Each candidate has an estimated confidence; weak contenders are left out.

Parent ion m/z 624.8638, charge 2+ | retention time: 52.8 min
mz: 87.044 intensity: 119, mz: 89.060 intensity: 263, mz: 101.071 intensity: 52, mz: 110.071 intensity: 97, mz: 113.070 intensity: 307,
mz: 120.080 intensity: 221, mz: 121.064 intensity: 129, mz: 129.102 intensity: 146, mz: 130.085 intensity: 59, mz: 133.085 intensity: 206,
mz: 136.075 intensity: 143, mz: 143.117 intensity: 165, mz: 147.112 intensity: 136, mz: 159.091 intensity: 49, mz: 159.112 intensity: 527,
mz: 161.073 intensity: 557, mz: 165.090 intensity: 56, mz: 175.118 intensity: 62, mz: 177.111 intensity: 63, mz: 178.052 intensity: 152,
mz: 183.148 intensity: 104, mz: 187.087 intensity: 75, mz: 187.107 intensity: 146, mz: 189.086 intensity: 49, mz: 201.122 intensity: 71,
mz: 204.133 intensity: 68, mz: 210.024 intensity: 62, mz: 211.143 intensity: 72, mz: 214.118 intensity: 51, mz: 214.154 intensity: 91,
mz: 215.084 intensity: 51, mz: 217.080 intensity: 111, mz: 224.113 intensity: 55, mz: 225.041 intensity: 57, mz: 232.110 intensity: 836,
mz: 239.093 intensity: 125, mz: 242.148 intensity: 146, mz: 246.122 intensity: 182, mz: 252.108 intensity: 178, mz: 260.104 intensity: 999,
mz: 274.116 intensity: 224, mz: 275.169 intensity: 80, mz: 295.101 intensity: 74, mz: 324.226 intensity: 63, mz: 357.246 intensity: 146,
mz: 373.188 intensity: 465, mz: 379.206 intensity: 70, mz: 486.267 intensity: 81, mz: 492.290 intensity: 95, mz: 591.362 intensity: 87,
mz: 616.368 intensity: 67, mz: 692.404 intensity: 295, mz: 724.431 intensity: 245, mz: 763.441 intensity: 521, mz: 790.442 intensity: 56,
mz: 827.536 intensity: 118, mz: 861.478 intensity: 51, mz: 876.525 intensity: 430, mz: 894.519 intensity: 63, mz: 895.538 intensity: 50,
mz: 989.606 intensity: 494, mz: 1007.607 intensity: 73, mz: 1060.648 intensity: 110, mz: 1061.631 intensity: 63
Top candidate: (+57.02)-MALLATVLGRF
Estimated confidence: leaning
Next best: M(+57.02)ALLATVLGRF (doubtful)
These differ only in where the modification sits.
Species: Homo sapiens
Measured neutral mass: 1247.713 Da
Assignments for the first candidate: 260.104 is b2 | 232.110 is a2 | 161.073 is a1 | 763.441 is y7 | 989.606 is y9 | 373.188 is b3 | 876.525 is y8 | 692.404 is y6 | 120.080 is imm. F | 1060.648 is y10 | 492.290 is y4 | 591.362 is y5 | 486.267 is b4 | 201.122 is internal-TV | 379.206 is y3

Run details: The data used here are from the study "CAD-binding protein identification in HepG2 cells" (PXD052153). This sample is of Homo sapiens origin. Sample conditions: strain: HepG2; material: cell lysate; genotype: stable expression of FLAG-tagged CAD; treatment: pull-down with bait FLAG-CAD; extract: anti-FLAG M2 affinity purification, on-bead tryptic digest. The sample was digested using trypsin. These are HCD spectra acquired on Q Exactive.